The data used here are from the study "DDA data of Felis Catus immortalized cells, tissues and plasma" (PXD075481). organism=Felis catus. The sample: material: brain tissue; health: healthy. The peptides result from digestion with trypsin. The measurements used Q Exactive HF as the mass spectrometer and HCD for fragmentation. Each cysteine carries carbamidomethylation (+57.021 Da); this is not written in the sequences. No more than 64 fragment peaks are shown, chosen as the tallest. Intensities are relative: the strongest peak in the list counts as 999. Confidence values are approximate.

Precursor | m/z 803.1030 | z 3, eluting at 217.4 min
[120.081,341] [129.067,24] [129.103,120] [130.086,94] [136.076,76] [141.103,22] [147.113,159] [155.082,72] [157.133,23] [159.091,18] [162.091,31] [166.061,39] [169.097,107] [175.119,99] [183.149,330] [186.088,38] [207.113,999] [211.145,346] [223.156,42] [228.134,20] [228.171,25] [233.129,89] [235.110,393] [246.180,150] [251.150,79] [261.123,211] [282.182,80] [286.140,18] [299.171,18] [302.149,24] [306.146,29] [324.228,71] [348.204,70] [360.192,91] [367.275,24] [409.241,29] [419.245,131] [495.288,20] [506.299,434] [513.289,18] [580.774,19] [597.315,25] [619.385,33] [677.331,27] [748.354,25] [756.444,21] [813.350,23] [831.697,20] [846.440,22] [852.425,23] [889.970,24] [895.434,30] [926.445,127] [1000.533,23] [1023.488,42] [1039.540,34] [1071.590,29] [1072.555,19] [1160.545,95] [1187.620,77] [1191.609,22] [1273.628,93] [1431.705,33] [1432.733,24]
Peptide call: SFAPILPHLAEEAFQHIPYVK, probability 99%
Chemical formula: C116H171N27O29
Calculated monoisotopic mass: 2406.2736 Da
Precursor mass error: +5.6 ppm
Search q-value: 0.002
Labelled peaks:
[120.081,341](Imm-F) [129.067,24](unknown) [129.103,120](y1-H2O) [130.086,94](y1-NH3) [136.076,76](Imm-Y) [141.103,22](int(AP-CO)) [147.113,159](y1) [155.082,72](unknown) [157.133,23](unknown) [159.091,18](unknown) [162.091,31](unknown) [166.061,39](unknown) [169.097,107](int(AP)) [175.119,99](unknown) [183.149,330](int(PI-CO)) [186.088,38](unknown) [207.113,999](a2) [211.145,346](int(PI)) [223.156,42](int(HL-CO)) [228.134,20](unknown) [228.171,25](y2-H2O) [233.129,89](int(PY-CO)) [235.110,393](b2) [246.180,150](y2) [251.150,79](int(HL)) [261.123,211](int(PY)) [282.182,80](int(API)) [286.140,18](unknown) [299.171,18](unknown) [302.149,24](unknown) [306.146,29](b3) [324.228,71](int(PIL)) [348.204,70](int(LPH)) [360.192,91](int(PYV)) [367.275,24](unknown) [409.241,29](y3) [419.245,131](unknown) [495.288,20](unknown) [506.299,434](y4) [513.289,18](unknown) [580.774,19](unknown) [597.315,25](unknown) [619.385,33](y5) [677.331,27](int(PHLAEE)) [748.354,25](unknown) [756.444,21](y6) [813.350,23](unknown) [831.697,20](unknown) [846.440,22](unknown) [852.425,23](unknown) [889.970,24](y15 2+) [895.434,30](unknown) [926.445,127](unknown) [1000.533,23](unknown) [1023.488,42](unknown) [1039.540,34](unknown) [1071.590,29](unknown) [1072.555,19](b19-H2O 2+) [1160.545,95](unknown) [1187.620,77](unknown) [1191.609,22](unknown) [1273.628,93](unknown) [1431.705,33](y12) [1432.733,24](unknown)